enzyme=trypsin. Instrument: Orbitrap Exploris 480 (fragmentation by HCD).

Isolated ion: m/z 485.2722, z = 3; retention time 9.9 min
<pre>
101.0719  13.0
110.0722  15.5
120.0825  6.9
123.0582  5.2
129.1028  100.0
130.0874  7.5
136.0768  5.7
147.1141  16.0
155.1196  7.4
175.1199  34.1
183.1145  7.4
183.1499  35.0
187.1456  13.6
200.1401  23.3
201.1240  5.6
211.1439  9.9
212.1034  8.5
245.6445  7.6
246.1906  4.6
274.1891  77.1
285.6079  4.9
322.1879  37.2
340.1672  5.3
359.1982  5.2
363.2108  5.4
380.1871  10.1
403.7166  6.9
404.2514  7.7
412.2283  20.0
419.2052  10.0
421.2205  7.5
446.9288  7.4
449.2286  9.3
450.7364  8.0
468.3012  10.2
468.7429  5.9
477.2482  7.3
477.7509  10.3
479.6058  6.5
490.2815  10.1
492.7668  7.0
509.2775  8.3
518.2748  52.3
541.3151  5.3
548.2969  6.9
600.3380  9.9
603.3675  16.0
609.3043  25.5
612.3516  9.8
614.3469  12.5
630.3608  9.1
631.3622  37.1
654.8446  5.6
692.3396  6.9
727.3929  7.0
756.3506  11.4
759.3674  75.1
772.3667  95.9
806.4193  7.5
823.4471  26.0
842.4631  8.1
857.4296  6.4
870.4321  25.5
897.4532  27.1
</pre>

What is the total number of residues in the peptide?
12 amino acid residues.

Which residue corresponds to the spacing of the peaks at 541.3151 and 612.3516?
The observed gap, 71.0365, agrees with the residue mass of alanine (A), 71.0371.

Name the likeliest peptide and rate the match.
DRFVIPNAHKEK (high)

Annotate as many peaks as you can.
immonium H	110.0722
immonium F	120.0825
y1-18	129.1028
y1-17	130.0874
y1	147.1141
y7-17^2	403.7166
y3	404.2514
y7^2	412.2283
b3	419.2052
y11^3	446.9288
a4	490.2815
b4	518.2748
y4	541.3151
int PNAHK	548.2969
a5	603.3675
y5	612.3516
b5	631.3622
y7-17	806.4193
y7	823.4471
b7	842.4631